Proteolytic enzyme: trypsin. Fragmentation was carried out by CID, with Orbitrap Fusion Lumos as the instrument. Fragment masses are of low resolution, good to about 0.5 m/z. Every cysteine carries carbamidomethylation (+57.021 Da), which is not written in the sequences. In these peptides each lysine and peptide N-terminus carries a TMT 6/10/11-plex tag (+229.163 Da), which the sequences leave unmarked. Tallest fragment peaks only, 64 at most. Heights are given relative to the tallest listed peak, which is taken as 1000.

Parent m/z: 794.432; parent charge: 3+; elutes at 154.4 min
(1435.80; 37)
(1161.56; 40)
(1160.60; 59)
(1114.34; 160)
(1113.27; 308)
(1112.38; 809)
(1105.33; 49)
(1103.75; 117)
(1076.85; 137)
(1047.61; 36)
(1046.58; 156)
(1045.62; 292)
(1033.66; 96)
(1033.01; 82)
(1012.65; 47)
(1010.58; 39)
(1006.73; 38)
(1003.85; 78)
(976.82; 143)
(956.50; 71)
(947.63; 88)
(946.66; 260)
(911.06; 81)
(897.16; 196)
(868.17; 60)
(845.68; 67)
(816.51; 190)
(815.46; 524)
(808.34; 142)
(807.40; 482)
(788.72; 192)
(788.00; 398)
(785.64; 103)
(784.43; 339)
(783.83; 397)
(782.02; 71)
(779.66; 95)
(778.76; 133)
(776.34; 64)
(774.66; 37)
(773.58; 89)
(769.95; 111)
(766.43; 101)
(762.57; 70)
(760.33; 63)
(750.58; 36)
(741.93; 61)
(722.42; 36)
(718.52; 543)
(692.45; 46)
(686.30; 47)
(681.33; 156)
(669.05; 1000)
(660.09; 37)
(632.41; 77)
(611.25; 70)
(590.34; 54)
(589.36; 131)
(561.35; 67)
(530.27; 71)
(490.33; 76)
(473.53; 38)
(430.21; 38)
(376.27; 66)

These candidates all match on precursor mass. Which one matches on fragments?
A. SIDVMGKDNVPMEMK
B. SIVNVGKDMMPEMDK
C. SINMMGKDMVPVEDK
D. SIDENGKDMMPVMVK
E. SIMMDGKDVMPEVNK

Answer E: SIMMDGKDVMPEVNK. Matching b and y ions: 6 for A, 7 for B, 12 for C, 8 for D and 24 for E.

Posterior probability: 99%
Explained peaks:
y1	376.27
y2	490.33
y3	589.36
y5	815.46
y7	1045.62
y8	1160.60
y10^2	788.00
y11^2	845.68
y12^2	911.06
y13^2	976.82
y14^2	1033.01
b2	430.21
b3	561.35
b4	692.45
b5	807.40
b8^2	669.05
b9	1435.80
b10^2	783.83
b12^2	897.16
y9-18^2	750.58
y4 or b9^2	718.52
b13^2 or y6	946.66
parent-18^3	788.72
y3 M+1	590.34
b5 M+1	808.34
y5 M+1	816.51
y7 M+1	1046.58
y8 M+1	1161.56